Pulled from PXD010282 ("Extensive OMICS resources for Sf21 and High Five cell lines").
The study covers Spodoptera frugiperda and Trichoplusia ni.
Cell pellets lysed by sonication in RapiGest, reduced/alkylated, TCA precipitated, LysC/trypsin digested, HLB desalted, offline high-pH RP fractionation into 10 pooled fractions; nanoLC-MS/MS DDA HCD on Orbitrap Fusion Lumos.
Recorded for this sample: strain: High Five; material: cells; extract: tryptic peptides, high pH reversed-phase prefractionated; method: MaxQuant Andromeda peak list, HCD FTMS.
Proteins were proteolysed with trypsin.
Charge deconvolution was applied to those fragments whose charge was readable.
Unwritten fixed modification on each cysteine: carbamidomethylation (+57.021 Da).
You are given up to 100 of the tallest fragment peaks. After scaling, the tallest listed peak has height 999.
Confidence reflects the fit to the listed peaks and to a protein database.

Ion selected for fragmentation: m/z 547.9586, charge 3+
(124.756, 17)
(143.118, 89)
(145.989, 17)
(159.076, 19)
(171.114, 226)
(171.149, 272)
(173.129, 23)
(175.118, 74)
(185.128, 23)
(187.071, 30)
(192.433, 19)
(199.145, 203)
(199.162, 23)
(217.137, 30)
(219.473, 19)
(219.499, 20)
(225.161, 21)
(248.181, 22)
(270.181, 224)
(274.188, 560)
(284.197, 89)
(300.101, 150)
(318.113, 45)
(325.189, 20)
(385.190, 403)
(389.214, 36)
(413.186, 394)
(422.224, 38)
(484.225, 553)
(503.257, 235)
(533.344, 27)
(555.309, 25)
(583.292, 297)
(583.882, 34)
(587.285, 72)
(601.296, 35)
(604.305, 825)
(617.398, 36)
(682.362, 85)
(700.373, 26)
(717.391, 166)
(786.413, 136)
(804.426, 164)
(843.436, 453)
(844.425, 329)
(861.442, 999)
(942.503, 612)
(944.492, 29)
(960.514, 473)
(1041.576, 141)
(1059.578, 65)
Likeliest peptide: no confident match
Observed mass: 1640.854 Da